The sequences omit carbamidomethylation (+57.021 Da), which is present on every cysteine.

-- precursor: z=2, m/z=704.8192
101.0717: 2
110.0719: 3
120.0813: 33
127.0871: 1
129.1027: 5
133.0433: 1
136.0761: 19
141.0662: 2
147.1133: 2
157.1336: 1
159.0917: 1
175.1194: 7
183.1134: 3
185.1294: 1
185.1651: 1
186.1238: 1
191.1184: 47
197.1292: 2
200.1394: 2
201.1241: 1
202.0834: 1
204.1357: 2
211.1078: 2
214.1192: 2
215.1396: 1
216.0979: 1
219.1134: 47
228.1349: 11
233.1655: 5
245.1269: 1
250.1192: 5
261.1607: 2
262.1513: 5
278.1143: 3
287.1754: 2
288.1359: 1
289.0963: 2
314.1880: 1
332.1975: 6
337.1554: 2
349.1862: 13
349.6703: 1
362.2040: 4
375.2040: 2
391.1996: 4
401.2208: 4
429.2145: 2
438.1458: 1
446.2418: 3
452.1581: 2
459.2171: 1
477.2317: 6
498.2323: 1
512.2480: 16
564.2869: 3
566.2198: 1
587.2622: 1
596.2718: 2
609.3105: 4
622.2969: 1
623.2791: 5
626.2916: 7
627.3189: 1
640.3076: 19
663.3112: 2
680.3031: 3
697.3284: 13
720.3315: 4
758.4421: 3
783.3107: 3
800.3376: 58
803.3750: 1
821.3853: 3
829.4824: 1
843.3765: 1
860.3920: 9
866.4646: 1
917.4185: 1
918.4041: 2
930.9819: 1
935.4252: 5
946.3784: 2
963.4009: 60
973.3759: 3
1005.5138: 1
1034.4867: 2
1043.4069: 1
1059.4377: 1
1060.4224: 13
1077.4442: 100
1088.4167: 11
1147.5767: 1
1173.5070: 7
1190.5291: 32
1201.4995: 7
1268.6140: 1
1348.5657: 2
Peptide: AFINYCQYSSR
Confidence: near certain
Runners-up: -
Modified residues: only the fixed ones; Molecular formula: C62H89N17O19S; Neutral mass: 1407.624 Da; Order not fixed by the main ion series: A1-F2
Fragment assignments: 175.12 [y_1] | 262.15 [y_2] | 349.19 [y_3] | 512.25 [y_4] | 640.31 [y_5] | 800.34 [y_6] | 963.40 [y_7] | 1077.44 [y_8] | 1190.53 [y_9] | 219.11 [b_2] | 332.20 [b_3] | 446.24 [b_4] | 609.31 [b_5] | 245.13 [y_2-NH3] | 622.30 [y_5-H2O] | 623.28 [y_5-NH3] | 783.31 [y_6-NH3] | 946.38 [y_7-NH3] | 1059.44 [y_8-H2O] | 1060.42 [y_8-NH3] | 1173.51 [y_9-NH3] | 314.19 [b_3-H2O] | 429.21 [b_4-NH3] | 191.12 [a_2] | 200.14 [IN-CO internal] | 228.13 [IN internal] | 233.17 [FI-CO internal] | 250.12 [NY-CO internal] | 261.16 [FI internal] | 278.11 [NY internal] | 289.10 [CQ internal] | 375.20 [FIN internal] | 391.20 [INY internal] | 438.15 [NYC internal] | 452.16 [YCQ internal] | 101.07 [Imm-Q] | 120.08 [Imm-F] | 133.04 [Imm-C(cam)] | 136.08 [Imm-Y]

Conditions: The sample analysed here came from Enterobacter cloacae. Experimental condition: strain: ATCC 23355; material: cell lysate; extract: streptavidin enrichment of click-labelled proteins. Protease: trypsin. Data acquired on Q Exactive Plus. Multiply charged fragments may be listed at their singly charged m/z, since the data were charge-deconvoluted.